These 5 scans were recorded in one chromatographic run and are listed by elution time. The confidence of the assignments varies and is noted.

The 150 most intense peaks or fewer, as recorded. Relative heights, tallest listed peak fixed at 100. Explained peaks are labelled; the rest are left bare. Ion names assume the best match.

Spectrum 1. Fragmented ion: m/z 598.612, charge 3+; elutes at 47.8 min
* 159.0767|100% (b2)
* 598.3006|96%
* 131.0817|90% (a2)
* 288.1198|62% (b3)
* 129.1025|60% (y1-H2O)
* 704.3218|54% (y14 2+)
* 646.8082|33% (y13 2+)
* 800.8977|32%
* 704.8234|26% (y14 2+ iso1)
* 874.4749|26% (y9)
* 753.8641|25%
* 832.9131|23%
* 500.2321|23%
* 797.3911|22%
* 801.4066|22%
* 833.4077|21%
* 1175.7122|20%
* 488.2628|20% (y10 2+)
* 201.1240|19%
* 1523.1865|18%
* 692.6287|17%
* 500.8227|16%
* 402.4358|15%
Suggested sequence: SAEVDSDDTGGSAAQKQK
Reliability: 90%
Measured neutral mass: 1792.814 Da

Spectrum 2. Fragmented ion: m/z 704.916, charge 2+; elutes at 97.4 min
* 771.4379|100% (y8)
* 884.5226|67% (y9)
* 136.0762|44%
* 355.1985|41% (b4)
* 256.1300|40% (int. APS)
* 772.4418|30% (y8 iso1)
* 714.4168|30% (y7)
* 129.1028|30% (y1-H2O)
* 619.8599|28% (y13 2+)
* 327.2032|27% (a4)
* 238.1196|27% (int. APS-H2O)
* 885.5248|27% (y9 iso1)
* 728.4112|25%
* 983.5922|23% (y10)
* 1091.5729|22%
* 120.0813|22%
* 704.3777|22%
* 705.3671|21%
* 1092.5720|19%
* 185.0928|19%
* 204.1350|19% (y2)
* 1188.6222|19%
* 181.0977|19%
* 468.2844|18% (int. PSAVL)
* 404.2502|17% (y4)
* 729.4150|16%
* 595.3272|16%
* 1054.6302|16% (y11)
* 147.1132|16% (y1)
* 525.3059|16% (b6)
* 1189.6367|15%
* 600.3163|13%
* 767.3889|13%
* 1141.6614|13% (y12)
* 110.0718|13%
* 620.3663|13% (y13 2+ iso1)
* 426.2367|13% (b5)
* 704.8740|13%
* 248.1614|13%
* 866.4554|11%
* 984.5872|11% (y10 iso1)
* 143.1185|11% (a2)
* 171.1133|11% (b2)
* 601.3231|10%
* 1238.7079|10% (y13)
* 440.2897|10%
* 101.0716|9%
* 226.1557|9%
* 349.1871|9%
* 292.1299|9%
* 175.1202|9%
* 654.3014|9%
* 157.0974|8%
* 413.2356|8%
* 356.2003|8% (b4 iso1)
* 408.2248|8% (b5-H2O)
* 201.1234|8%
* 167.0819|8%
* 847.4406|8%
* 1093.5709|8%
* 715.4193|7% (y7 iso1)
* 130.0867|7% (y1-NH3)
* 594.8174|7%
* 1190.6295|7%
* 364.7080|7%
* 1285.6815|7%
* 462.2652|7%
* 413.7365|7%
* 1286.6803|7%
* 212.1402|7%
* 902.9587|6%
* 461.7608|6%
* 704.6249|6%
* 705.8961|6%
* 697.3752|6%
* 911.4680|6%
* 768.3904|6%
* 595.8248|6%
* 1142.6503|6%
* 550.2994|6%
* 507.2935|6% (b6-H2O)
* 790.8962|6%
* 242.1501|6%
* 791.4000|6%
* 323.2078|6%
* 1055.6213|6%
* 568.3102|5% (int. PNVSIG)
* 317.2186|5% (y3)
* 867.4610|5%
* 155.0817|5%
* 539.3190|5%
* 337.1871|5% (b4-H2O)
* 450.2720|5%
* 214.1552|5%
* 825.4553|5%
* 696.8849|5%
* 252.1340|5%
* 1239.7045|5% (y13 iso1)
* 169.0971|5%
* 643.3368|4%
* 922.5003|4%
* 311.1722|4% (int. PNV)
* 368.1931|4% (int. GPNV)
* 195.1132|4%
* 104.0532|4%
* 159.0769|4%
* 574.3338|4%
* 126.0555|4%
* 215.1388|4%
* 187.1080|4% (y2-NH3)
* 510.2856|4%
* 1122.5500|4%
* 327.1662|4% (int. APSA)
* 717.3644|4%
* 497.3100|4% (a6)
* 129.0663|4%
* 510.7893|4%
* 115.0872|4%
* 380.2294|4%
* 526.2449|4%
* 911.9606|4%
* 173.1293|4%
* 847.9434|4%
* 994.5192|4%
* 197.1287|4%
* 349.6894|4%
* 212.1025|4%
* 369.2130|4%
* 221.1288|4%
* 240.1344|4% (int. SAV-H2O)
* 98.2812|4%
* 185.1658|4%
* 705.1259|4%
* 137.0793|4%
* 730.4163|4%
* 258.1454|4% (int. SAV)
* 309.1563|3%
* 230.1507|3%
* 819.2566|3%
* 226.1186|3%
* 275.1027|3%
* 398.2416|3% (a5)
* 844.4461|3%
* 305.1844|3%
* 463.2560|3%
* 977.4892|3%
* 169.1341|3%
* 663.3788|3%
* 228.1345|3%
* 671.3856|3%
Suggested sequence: VAPSAVLGPNVSIGK
Reliability: 99%
Measured neutral mass: 1407.817 Da

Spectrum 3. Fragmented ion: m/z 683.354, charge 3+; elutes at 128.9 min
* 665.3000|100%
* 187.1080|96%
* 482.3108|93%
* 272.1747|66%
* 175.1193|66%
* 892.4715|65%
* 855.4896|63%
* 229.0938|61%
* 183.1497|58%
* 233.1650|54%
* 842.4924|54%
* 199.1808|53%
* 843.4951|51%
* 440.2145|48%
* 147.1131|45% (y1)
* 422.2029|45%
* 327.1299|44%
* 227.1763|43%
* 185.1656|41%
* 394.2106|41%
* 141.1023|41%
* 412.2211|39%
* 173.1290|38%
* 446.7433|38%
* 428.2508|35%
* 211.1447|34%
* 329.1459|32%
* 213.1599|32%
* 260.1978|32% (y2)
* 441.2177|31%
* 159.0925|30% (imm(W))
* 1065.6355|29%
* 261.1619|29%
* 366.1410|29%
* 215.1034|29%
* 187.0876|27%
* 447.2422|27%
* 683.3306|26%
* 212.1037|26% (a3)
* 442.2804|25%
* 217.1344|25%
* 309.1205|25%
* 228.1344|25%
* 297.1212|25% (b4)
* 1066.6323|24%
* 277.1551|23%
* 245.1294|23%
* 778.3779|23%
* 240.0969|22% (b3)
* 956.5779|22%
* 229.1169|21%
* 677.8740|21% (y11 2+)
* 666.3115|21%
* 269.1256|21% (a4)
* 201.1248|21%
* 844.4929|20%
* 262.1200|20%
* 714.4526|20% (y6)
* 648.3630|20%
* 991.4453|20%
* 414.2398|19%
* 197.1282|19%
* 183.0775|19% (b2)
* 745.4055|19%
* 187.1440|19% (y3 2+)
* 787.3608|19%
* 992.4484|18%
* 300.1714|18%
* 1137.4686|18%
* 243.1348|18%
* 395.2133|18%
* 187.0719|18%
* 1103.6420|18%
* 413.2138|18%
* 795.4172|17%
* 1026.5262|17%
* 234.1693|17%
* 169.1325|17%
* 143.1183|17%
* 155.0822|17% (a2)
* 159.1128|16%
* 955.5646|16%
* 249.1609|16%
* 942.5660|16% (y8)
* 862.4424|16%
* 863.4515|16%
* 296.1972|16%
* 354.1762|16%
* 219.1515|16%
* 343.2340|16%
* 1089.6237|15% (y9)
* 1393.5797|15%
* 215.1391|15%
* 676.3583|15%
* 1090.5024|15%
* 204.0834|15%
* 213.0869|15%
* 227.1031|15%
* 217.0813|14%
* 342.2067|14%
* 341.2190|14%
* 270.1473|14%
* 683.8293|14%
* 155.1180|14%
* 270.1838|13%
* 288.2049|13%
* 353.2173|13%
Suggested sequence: (pyro)-QAGGNPWHQFVENNLILK
Reliability: 90%
Measured neutral mass: 2047.040 Da

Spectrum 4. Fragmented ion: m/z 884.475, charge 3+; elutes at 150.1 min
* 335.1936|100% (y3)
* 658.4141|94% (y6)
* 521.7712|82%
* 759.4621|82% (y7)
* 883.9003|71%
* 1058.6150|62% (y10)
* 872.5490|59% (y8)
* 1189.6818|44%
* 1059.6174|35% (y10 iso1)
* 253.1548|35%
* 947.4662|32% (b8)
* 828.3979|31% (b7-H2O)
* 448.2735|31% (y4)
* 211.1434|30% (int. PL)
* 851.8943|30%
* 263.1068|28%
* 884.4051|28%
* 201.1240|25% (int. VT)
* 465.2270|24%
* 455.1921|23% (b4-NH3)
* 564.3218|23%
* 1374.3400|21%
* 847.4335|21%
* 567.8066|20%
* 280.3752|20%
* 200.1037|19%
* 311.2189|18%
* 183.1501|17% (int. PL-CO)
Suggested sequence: QNTQQFVTLISTTMDAITPLISTK
Reliability: 90%
Measured neutral mass: 2650.403 Da

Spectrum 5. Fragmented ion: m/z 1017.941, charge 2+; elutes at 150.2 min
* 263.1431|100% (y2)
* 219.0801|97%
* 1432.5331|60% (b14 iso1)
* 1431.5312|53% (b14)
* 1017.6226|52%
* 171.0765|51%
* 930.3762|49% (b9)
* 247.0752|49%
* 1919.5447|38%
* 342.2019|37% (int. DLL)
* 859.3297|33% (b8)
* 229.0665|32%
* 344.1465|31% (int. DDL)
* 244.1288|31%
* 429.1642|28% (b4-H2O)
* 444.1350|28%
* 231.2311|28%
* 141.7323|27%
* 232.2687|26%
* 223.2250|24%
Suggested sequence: EDTTGPEEAGDVDDLLDMI
Reliability: 60%
Measured neutral mass: 2033.867 Da

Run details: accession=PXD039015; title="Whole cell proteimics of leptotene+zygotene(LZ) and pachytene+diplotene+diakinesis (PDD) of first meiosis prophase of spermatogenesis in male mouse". The sample was prepared from Mus musculus. The proteins were cleaved with trypsin. The mass spectrometer used was Q Exactive Plus, with HCD as the fragmentation method.